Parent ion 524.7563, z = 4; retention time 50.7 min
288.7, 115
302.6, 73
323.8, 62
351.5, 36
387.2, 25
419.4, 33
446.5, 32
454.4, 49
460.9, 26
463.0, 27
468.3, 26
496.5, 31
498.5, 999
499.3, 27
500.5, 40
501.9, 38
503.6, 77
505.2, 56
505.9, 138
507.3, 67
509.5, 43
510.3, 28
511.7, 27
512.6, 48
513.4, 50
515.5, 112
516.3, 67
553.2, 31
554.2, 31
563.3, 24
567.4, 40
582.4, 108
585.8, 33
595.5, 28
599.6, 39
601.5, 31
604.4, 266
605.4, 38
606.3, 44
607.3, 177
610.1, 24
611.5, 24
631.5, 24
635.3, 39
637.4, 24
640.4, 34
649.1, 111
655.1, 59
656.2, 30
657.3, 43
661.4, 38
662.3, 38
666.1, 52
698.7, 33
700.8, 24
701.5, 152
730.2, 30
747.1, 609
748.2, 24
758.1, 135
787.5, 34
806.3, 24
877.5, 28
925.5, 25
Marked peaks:
498.5 → y_12+++
505.9 → b_13+++
582.4 → y_4
604.4 → b_5
605.4 → b_5 isotope
649.1 → y_10++
701.5 → b_6 or b_12++
747.1 → y_12++
758.1 → b_13++
Top candidate: NKDFVPVVSHDYIYDER - 99%
PTMs: none; Chemical formula: C95H138N24O30; Calculated monoisotopic mass: 2095.0011 Da; Precursor mass error: -2.4 ppm; Intensity explained: 52%; Cleavages seen: 3 of 16; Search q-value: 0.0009; Residues whose order the peaks leave open: N1-V5, P6-V7, V8-I13, Y14-R17

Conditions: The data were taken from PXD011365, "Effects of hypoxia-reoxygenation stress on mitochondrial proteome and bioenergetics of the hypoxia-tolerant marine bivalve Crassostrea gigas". The sample is from Magallana gigas. Experimental condition: material: gill mitochondria. The proteins underwent trypsin digestion. Fragmented using CID. Fragment tolerance: 0.5 m/z.